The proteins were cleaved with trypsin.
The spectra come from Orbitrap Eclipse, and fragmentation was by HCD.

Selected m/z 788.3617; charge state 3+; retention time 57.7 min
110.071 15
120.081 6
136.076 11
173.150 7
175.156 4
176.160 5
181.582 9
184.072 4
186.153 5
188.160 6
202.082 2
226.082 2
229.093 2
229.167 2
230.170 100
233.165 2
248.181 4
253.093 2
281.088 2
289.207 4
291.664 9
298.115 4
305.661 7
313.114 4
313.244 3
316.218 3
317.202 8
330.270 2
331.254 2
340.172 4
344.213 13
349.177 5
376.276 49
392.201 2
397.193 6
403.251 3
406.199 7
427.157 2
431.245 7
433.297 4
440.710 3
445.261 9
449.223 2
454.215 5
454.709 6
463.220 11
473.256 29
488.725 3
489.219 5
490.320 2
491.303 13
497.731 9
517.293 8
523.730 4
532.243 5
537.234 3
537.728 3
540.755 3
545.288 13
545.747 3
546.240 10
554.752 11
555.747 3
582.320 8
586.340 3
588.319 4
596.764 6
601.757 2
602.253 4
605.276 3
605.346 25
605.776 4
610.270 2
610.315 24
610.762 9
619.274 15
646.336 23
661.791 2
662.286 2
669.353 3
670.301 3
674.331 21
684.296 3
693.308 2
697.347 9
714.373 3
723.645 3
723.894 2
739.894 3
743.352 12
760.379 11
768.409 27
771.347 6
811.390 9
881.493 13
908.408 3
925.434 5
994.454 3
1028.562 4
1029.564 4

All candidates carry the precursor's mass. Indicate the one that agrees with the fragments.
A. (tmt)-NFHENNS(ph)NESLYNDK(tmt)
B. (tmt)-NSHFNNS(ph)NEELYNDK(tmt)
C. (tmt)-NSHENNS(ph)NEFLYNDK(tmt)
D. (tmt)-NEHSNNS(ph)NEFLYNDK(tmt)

Choice D ((tmt)-NEHSNNS(ph)NEFLYNDK(tmt)).

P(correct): 99%
Fragment matches: 110.071 -> H immonium, 120.081 -> F immonium, 136.076 -> Y immonium, 184.072 -> int SN-H2O, 202.082 -> int SN, 229.093 -> int NN, 230.170 -> tag ion, 305.661 -> b3++, 316.218 -> a1, 340.172 -> b4-H2O++, 344.213 -> b1, 349.177 -> b4++, 376.276 -> y1, 397.193 -> b5-H2O++, 406.199 -> b5++, 445.261 -> a2, 454.215 -> b6-H2O++, 454.709 -> b6-NH3++, 463.220 -> b6++, 473.256 -> b2, 491.303 -> y2, 497.731 -> b7-H3PO4++, 554.752 -> b8-H3PO4++, 582.320 -> a3, 588.319 -> y3-NH3, 605.346 -> y3, 610.315 -> b3, 619.274 -> b9-H3PO4++, 669.353 -> a4, 697.347 -> b4, 768.409 -> y4, 811.390 -> b5, 881.493 -> y5, 908.408 -> b6-NH3, 925.434 -> b6, 994.454 -> b7-H3PO4, 1028.562 -> y6, 1029.564 -> y6 isotope